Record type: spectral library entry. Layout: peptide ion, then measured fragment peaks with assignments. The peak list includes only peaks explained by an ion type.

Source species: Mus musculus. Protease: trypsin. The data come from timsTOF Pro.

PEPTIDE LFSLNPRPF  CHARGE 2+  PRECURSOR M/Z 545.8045
(254.161, 54) = int(PR)
(263.140, 191) = y2
(330.182, 120) = b3-18
(348.194, 65) = b3
(419.235, 45) = y3
(516.293, 414) = y4
(630.337, 350) = y5
(743.413, 449) = y6
(830.452, 999) = y7
(959.524, 51) = y8-18
(977.522, 422) = y8
Conf.: 0.99

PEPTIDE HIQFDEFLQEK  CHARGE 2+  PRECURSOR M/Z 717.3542
(251.150, 43) = b2
(517.294, 39) = y4
(526.275, 11) = b4
(641.304, 54) = b5
(664.358, 38) = y5
(708.359, 12) = precursor-18^2+
(770.340, 35) = b6
(793.414, 26) = y6
(889.419, 40) = a7
(908.429, 41) = y7
(917.407, 149) = b7
(1030.499, 57) = b8
(1055.493, 110) = y8
(1158.556, 69) = b9
(1165.553, 14) = y9-18
(1166.531, 67) = y9-17
(1183.563, 49) = y9
(1296.645, 44) = y10
(1433.706, 999) = precursor
Conf.: 0.99